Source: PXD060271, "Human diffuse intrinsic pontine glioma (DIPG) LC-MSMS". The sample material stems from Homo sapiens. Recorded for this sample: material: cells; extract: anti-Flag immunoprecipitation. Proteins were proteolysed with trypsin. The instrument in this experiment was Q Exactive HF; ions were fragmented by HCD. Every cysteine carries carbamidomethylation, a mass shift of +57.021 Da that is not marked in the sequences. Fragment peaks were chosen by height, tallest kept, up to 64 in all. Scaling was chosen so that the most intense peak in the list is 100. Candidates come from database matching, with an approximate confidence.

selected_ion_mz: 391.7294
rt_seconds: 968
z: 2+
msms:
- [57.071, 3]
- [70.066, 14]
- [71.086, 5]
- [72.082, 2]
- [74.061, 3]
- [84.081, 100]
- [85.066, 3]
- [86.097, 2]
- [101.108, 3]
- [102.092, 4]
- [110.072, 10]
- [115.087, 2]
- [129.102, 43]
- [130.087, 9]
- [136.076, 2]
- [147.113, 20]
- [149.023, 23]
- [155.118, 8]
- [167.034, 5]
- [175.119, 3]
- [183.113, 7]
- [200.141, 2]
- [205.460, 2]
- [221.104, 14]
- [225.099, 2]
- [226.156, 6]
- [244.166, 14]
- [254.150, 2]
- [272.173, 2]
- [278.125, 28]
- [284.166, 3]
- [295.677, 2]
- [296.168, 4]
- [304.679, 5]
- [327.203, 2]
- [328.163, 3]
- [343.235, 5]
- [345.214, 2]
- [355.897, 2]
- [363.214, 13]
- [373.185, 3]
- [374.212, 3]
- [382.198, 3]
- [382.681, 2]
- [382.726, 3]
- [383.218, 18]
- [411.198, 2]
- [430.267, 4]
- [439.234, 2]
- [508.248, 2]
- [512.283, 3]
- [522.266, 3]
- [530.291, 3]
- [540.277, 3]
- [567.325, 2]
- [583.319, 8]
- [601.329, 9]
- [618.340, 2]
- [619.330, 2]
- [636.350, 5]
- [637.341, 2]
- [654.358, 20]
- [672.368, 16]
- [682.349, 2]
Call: KSHSPVK
Est. probability: 0.90
PTMs: none | Chemical formula: C34H59N11O10 | Monoisotopic mass: 781.4446 Da | Precursor error: -0.5 ppm | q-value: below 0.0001 | Protein's organism: Homo sapiens | Precursor neutral mass: 781.444 Da | Residues the ladder does not order: P5-V6
Fragment matches: 70.066 -> Imm-P; 72.082 -> Imm-V; 84.081 -> Imm-K-NH3; 101.108 -> a1; 110.072 -> Imm-H; 129.102 -> y1-H2O; 130.087 -> y1-NH3; 147.113 -> y1; 284.166 -> y5++; 343.235 -> y3; 382.726 -> p-H2O++; 383.218 -> p-NH3++; 430.267 -> y4; 567.325 -> y5; 618.340 -> b6-H2O; 636.350 -> b6; 654.358 -> y6